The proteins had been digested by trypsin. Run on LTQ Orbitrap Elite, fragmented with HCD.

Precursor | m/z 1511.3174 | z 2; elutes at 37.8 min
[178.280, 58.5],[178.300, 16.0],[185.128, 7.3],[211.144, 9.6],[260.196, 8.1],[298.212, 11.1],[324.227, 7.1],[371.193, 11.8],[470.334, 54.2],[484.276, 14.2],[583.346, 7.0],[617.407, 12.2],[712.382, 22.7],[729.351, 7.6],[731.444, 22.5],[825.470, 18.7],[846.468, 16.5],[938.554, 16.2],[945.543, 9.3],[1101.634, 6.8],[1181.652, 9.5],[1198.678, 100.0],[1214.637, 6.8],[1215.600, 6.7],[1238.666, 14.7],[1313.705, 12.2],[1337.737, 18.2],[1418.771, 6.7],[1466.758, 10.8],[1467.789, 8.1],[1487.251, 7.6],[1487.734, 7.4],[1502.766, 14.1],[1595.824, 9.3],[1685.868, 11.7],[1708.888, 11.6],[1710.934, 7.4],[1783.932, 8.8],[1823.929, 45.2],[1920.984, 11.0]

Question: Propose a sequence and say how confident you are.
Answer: ADIALVELLYHVEELDPGVVDNFPLLK
Chance of being right: 99%
Other contenders: none

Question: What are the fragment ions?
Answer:
* 1198.678 = y11
* 470.334 = y4
* 1823.929 = b16
* 712.382 = b7
* 731.444 = y6
* 825.470 = b8
* 1337.737 = b12
* 846.468 = y7
* 938.554 = b9
* 1238.666 = b11
* 484.276 = b5
* 1313.705 = y12
* 617.407 = y5
* 371.193 = b4
* 1708.888 = b15
* 298.212 = internal-IAL
* 1920.984 = b17
* 211.144 = internal-PL
* 1181.652 = y11-NH3
* 1595.824 = b14
* 945.543 = y8
* 1783.932 = y16
* 260.196 = y2
* 185.128 = internal-IA
* 324.227 = internal-PLL
* 583.346 = b6
* 1101.634 = b10

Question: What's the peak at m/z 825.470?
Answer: You are looking at b8 at m/z 825.470, which corresponds to the first 8 residues (ADIALVEL), charge 1+.